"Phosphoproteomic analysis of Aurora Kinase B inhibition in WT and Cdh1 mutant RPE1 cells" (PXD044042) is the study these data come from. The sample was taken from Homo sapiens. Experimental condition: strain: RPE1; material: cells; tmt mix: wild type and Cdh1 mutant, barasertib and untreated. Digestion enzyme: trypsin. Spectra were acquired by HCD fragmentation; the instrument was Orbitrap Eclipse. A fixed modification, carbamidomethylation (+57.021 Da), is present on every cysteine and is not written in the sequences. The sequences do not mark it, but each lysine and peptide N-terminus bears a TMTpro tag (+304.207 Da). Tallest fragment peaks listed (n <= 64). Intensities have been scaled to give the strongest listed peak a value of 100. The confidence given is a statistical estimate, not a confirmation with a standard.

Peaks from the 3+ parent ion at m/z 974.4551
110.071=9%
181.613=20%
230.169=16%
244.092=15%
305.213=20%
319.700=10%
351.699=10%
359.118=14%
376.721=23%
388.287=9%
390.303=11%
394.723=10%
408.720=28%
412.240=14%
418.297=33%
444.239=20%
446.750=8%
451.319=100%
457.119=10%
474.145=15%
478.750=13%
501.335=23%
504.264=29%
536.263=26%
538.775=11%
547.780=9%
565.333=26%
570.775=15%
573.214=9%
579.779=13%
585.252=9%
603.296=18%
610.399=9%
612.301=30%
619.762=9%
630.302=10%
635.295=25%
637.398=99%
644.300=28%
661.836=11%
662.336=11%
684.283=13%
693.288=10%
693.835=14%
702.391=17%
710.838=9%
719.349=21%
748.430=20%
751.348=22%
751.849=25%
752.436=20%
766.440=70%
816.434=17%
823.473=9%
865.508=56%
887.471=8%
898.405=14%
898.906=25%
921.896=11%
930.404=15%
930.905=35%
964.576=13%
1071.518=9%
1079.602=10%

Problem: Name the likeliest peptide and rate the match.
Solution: LM(+15.99)HNAS(+79.97)DSEVDQDDVVEWK
P(correct): 99%
Alternatives: none close

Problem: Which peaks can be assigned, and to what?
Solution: 110.071 is imm. H | 244.092 is DQ internal | 305.213 is whole tag | 351.699 is b3^2 | 359.118 is DQD internal | 390.303 is a1 | 408.720 is b4^2 | 418.297 is b1 | 444.239 is b5^2 | 451.319 is y1 | 474.145 is DQDD internal | 478.750 is b6-H3PO4^2 | 501.335 is b2-CH4SO | 536.263 is b7-H3PO4^2 | 565.333 is b2 | 579.779 is b8-H3PO4^2 | 585.252 is b7^2 | 619.762 is b8-H2O^2 | 637.398 is y2 | 644.300 is b9-H3PO4^2 | 684.283 is b9-H2O^2 | 693.288 is b9^2 | 693.835 is b10-H3PO4^2 | 702.391 is b3 | 748.430 is y3-H2O | 751.348 is b11-H3PO4^2 | 751.849 is b11-H3PO4^2 isotope | 752.436 is b4-CH4SO | 766.440 is y3 | 816.434 is b4 | 823.473 is b5-CH4SO | 865.508 is y4 | 887.471 is b5 | 930.404 is b14-H3PO4^2 | 964.576 is y5 | 1071.518 is b7-H3PO4 | 1079.602 is y6

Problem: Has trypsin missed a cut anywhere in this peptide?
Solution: The peptide contains none.

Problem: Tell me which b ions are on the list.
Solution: b1, b2, b3, b4, b5, b7 and b9.